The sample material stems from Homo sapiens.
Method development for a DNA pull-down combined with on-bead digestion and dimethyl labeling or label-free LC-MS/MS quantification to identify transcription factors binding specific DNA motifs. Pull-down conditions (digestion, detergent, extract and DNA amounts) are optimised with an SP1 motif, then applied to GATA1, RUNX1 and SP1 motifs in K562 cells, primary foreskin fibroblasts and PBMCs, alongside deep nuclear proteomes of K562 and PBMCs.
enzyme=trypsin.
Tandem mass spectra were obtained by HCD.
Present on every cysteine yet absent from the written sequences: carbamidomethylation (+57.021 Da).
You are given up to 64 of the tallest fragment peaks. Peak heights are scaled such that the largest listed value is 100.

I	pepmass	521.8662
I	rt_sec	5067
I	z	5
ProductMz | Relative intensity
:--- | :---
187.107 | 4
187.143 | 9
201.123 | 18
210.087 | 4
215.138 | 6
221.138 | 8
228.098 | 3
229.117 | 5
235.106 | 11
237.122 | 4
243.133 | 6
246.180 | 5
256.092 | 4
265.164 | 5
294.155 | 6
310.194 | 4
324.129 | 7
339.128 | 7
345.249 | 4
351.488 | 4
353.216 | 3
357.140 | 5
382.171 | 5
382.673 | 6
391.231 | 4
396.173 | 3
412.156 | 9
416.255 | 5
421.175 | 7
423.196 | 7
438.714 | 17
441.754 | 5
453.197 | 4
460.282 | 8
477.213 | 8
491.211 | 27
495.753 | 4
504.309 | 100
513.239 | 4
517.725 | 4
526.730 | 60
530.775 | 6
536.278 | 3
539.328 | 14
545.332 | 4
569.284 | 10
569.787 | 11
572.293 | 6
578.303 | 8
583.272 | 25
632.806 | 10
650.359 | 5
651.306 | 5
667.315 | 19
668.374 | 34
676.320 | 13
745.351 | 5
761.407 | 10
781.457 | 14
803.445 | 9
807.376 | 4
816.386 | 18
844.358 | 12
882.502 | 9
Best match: FNSHESAAHAIVSVN[Deamidated]GTTIEGHVVK, 0.99
Formula: C113H177N33O38
Error: +0.5 ppm
Matched intensity: 49%
Taxon: Homo sapiens
Observed mass: 2604.295 Da
Order taken from the database: F1-A8, N15-T17, G21-H22, V24-K25
Identified fragments: b10++ (526.730); y6 (668.374); b9++ (491.211); b11++ (583.272); b13-H2O++ (667.315); y5 (539.328); y7 (781.457); b13++ (676.320); b8 (844.358); y11-NH3++ (569.787); b12++ (632.806); y8 (882.502); int TI-CO (187.143); y11++ (578.303); int EGHV (423.196); int EGH (324.129); int TI (215.138); int GHV (294.155); int IE (243.133); y8++ (441.754); y2 (246.180); y6-H2O (650.359); b10-H2O++ (517.725); int VS (187.107); y7++ (391.231); y3 (345.249); b10+++ (351.488)